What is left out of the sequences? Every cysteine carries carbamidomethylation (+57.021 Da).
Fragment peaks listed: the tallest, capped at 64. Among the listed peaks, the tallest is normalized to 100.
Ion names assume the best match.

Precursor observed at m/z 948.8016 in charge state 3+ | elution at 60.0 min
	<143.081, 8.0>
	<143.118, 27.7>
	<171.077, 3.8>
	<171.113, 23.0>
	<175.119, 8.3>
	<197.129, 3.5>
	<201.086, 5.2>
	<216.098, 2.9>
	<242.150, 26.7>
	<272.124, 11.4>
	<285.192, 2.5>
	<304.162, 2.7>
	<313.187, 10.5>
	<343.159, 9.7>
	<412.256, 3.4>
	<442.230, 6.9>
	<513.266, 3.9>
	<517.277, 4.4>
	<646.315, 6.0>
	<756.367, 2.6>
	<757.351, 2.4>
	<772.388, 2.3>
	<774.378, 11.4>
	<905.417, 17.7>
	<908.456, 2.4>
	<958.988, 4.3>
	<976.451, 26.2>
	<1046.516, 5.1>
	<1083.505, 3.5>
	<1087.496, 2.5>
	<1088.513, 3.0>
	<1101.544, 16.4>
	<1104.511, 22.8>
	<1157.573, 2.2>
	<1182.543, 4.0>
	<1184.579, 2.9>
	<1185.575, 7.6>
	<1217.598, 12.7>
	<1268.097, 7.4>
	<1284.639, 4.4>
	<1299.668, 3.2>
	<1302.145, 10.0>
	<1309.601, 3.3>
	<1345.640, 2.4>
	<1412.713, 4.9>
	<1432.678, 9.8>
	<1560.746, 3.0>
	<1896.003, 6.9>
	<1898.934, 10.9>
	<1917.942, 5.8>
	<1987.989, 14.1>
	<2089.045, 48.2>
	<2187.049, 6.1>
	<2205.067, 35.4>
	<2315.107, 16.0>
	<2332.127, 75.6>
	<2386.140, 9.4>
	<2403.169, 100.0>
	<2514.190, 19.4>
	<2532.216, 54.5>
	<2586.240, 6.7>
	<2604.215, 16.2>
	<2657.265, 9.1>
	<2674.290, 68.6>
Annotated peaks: y1 +R (175.119), y2 +E (304.162), y4 +NV (517.277), y5 +E (646.315), y6 +Q (774.378), y7 +M (905.417), y8 +A (976.451), y9 +Q (1104.511), y10 +L (1217.598), y11 +Q (1345.640), y12 +S (1432.678), y13 +Q (1560.746), y15 2+ +RV (908.456), y16 2+ +T (958.988), y17 +A (1987.989), y18 +T (2089.045), y20 +QD (2332.127), y21 +A (2403.169), y22 +E (2532.216), y24 +AA (2674.290), b2 +AV (171.113), b3 +A (242.150), b4 +A (313.187), b5 +E (442.230), b6 +A (513.266), b12 (1185.575), b13 +V (1284.639), b14 +Q (1412.713), y6-NH3 (757.351), y9-NH3 (1087.496), y16-H2O (1898.934), y19-NH3 (2187.049), y20-NH3 (2315.107), y20-H2O 2+ (1157.573), y21-NH3 (2386.140), y22-H2O (2514.190), y23-NH3 (2586.240), y24-NH3 (2657.265), a2 (143.118), a4 (285.192), int. AA (143.081), int. AE (201.086), int. QS (216.098), int. AAE (272.124), int. ENV (343.159)
Peptide: AVAAEAQDTATRVQSQLQAMQENVER
Probability: 99%
Modifications: none
Calculated monoisotopic mass: 2843.3832 Da
Precursor mass error: -0.1 ppm
Source protein: Laminin subunit alpha-5 (LAMA5, O15230)
Residues: 2634-2659
Taxon: Homo sapiens
Measured neutral mass: 2843.383 Da

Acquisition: The origin of the sample is Homo sapiens. The study compares the glomerular proteome of two forms of C3 glomerulopathy, dense deposit disease and C3 glomerulonephritis, to explain why deposits appear dense only in dense deposit disease. Glomeruli were laser-microdissected from kidney biopsies of patient cases and controls and analysed by label-free LC-MS/MS. Experimental condition: material: laser-microdissected glomeruli (FFPE kidney biopsy); clinical group: C3 glomerulonephritis. The sample was digested using trypsin.